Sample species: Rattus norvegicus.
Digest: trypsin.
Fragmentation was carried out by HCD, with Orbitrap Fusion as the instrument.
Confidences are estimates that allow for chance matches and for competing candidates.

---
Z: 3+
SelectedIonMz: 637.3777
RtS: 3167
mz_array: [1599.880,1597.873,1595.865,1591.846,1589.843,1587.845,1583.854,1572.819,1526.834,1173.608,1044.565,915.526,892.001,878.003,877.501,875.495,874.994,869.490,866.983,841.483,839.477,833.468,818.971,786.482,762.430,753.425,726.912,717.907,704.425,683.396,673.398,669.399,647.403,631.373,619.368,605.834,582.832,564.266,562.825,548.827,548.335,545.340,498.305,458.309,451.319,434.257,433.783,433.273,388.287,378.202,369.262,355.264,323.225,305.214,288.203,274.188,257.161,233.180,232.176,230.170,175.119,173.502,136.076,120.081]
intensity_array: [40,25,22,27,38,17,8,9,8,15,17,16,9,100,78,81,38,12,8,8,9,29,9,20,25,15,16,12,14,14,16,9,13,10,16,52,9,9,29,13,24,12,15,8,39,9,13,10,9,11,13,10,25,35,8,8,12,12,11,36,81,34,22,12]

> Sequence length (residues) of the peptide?
The peptide has 11 residues.

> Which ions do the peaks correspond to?
175.119 y(1), 305.214 whole tag, 562.825 b(4)++, 762.430 b(8)++, 786.482 y(7), 1044.565 y(9), 619.368 b(5)++, 726.912 b(7)++, 673.398 y(6), 915.526 y(8), 1173.608 y(10), 498.305 b(3)++, 753.425 b(8)-H2O++, 683.396 b(6)++, 369.262 b(1)++, 433.783 b(2)++, 545.340 y(5), 717.907 b(7)-H2O++, 257.161 y(2)-NH3, 631.373 precursor-H2O+++, 818.971 b(9)++, 274.188 y(2), 458.309 y(4)

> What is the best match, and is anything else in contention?
(tmtpro)-K(tmtpro)EEELQSALVR
Estimated probability: 0.99
Lower-ranked matches: none close

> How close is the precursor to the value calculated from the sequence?
Error in ppm: -0.9 (calculated m/z 637.3783).

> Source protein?
Myosin heavy chain 14 (Myh14, A0A8I6A9A3), residues 1150 to 1160.